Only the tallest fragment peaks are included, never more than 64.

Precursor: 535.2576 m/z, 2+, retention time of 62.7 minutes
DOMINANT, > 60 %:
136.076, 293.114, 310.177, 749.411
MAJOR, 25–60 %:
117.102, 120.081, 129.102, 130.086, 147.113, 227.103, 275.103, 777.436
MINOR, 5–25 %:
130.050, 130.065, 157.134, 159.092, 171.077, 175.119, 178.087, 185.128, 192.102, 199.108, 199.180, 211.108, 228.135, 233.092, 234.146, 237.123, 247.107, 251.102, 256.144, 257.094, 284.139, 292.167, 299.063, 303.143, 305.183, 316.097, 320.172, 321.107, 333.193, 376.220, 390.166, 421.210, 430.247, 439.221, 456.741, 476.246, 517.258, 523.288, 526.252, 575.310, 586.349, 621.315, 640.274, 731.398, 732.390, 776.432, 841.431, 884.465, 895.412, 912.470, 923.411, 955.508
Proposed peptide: [+42.0106]-DYYRPWK [85%]
Modified residues: acetylation on the N-terminus | Elemental formula: C52H68N12O13 | Error: -2.1 ppm | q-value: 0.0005 | Measured neutral mass: 1068.501 Da | Order not shown by the fragments: none
Annotated peaks: y1-H2O 129.102, a1 130.050, y1-NH3 130.086, immonium Y 136.076, y1 147.113, immonium W 159.092, int. PW-CO 256.144, int. PW 284.139, a2 293.114, int. YR 320.172, b2 321.107, y2 333.193, y3 430.247, y6^2+ 456.741, prec-H2O^2+ 526.252, y4 586.349, b4 640.274, y5-NH3 732.390, y5 749.411, a6 895.412, y6 912.470, b6 923.411

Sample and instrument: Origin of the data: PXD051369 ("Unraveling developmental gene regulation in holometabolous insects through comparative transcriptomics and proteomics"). Source organism: Bombyx mori. The sample: material: whole animal; time: egg, freshly laid (white); stage: egg. Protein digestion was performed with trypsin. Spectra were acquired by HCD fragmentation; the instrument was Orbitrap Exploris 480.